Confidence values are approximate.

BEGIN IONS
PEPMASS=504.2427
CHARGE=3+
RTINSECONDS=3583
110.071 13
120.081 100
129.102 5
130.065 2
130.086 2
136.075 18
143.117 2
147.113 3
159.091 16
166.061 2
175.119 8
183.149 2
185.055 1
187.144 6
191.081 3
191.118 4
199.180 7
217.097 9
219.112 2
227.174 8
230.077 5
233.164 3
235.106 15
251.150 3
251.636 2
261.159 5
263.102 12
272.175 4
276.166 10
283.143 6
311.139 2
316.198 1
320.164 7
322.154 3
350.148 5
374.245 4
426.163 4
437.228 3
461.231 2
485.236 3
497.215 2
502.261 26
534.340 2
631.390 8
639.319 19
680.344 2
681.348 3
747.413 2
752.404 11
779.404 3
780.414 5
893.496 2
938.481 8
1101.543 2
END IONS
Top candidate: FDFYWIHPETR, probability 99%
Modifications: none; Formula: C74H95N17O18; Matched intensity: 74%; From protein: Uncharacterized protein (PTTT1_LOCUS48542, A0A8J9TM68); Species: Phaeodactylum tricornutum; Measured neutral mass: 1509.706 Da; Stretches of unproven order: F1-D2, P8-E9
Fragment ions:
110.071: Imm-H
120.081: Imm-F
136.075: Imm-Y
159.091: Imm-W
175.119: y1
235.106: a2
251.150: internal IH
251.636: y4++
263.102: b2
276.166: y2
283.143: internal FY-CO
311.139: internal FY
320.164: y5++
322.154: internal YW-CO
350.148: internal YW
426.163: internal DFY
437.228: internal WIH
461.231: y7-NH3++
485.236: y4-NH3
497.215: internal FYW
502.261: y4
639.319: y5
752.404: y6
938.481: y7
1101.543: y8

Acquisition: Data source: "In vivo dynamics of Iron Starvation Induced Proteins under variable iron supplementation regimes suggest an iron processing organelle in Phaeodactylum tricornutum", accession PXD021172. Species: Phaeodactylum tricornutum. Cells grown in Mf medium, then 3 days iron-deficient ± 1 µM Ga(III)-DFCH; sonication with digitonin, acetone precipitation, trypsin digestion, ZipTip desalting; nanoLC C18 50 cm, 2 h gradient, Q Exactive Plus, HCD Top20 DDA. Digestion of the proteins employed trypsin. Acquisition instrument: Q Exactive Plus.